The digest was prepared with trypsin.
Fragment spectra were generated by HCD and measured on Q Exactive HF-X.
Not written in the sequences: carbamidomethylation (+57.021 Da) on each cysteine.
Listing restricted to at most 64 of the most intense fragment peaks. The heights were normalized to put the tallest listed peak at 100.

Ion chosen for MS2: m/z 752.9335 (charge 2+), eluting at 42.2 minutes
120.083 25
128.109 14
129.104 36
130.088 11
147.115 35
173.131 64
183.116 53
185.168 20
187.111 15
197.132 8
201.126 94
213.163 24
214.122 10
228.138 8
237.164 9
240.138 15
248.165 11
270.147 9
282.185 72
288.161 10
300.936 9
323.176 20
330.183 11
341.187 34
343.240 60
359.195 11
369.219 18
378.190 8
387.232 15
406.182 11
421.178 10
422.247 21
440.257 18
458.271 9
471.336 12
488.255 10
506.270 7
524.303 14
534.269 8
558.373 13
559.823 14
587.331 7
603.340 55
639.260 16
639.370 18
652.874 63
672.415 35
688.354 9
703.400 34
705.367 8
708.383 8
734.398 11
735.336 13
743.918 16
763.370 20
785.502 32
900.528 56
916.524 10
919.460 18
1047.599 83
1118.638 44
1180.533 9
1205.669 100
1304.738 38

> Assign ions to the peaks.
1205.669 (y11); 201.126 (b2); 1047.599 (y9); 282.185 (b3-H2O); 173.131 (a2); 652.874 (y12²⁺); 343.240 (y3); 900.528 (y8); 603.340 (y11²⁺); 183.116 (b2-H2O); 1118.638 (y10); 1304.738 (y12); 129.104 (y1-H2O); 147.115 (y1); 672.415 (y6); 703.400 (y13²⁺); 785.502 (y7); 120.083 (immonium F); 369.219 (b4-H2O); 440.257 (b5-H2O); 187.111 (internal-VS); 387.232 (b4); 524.303 (y9²⁺); 559.823 (y10²⁺); 558.373 (y5); 471.336 (y4); 359.195 (internal-TVSA); 330.183 (internal-NSK); 130.088 (y1-NH3); 421.178 (internal-SAFD); 288.161 (internal-TVS); 458.271 (b5); 270.147 (internal-TVS-H2O); 228.138 (internal-IN); 197.132 (internal-PV); 587.331 (b6-H2O)

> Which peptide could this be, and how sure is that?
VTVSAFDINSKPVK (confident, 99%)

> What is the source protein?
Peptide deformylase (defB, A0A1D2K9P2, Brochothrix thermosphacta), residues 127 to 140.

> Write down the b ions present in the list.
b2, b4 and b5.

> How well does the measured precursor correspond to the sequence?
Using the theoretical m/z of 752.9221, one obtains an error of +15.1 ppm.